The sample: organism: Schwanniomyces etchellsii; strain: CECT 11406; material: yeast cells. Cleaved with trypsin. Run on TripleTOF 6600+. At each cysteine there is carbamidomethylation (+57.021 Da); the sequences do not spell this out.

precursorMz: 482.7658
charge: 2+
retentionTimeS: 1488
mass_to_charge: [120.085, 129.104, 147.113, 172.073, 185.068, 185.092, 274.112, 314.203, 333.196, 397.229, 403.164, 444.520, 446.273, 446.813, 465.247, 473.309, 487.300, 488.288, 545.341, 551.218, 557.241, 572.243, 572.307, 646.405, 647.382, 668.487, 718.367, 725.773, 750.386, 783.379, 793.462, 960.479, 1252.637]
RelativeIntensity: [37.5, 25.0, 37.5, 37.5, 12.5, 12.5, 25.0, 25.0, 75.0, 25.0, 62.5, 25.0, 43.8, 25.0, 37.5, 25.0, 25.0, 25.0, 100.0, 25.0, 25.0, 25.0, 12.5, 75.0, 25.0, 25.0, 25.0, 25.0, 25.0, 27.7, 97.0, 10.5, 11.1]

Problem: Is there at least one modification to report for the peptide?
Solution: The answer is no.

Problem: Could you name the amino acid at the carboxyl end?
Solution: K, that is, lysine.

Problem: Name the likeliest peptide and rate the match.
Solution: GNFTVLWK [99%]

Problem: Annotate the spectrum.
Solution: 129.104 is y1-18; 147.113 is y1; 172.073 is b2; 333.196 is y2; 397.229 is y6^2; 403.164 is b4-17; 446.273 is y3; 545.341 is y4; 646.405 is y5; 793.462 is y6

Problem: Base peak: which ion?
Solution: The peak at m/z 545.341 is y4: the last 4 residues (VLWK), charge 1+.

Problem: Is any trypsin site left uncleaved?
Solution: None present.